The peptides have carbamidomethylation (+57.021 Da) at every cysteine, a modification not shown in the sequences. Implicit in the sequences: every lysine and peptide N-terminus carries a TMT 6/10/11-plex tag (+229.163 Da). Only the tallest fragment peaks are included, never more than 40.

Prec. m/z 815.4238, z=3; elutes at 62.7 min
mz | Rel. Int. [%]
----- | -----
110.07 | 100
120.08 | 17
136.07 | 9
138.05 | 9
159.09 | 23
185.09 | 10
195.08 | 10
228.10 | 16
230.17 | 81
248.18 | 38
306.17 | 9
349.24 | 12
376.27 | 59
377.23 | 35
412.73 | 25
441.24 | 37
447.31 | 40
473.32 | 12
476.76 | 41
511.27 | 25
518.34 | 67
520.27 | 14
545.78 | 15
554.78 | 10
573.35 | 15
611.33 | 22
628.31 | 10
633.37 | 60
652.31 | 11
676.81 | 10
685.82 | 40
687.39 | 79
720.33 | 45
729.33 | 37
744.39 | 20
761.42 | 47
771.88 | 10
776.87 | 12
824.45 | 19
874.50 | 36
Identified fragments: 376.27 -> y1 +K | 447.31 -> y2 +A | 518.34 -> y3 +A | 633.37 -> y4 +D | 761.42 -> y5 +Q | 874.50 -> y6 +L | 377.23 -> b1 +F | 573.35 -> b3 +PV | 687.39 -> b4 +N | 824.45 -> b5 +H | 412.73 -> b5++ | 441.24 -> b6++ +G | 476.76 -> b7++ +A | 520.27 -> b8++ +S | 628.31 -> b10++ +SE | 685.82 -> b11++ +D | 729.33 -> b12++ +S | 744.39 -> y5-NH3 | 511.27 -> b8-H2O++ | 554.78 -> b9-H2O++ | 676.81 -> b11-H2O++ | 720.33 -> b12-H2O++ | 776.87 -> b13-H2O++ | 349.24 -> a1 | 195.08 -> int HG | 110.07 -> imm H | 120.08 -> imm F | 230.17 -> cleaved tag
Best match: FPVNHGASSEDSLLQDAAK, near certain
Theoretical neutral mass: 2443.2749 Da
Precursor mass error: -10.4 ppm
Backbone bonds with an ion: 16 of 18
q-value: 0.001
Organism: Mus musculus
Order not shown by the fragments: P2-V3, S9-E10

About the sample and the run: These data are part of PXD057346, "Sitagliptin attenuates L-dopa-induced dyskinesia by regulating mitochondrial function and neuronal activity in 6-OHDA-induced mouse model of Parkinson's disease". The sample was sourced from Mus musculus. Conditions of this sample: run type: fraction series; material: striatum; mixed conditions: vehicle + L-dopa and sitagliptin + L-dopa; fraction: fraction 07. The sample was digested using trypsin. Acquisition: HCD on Orbitrap Exploris 240.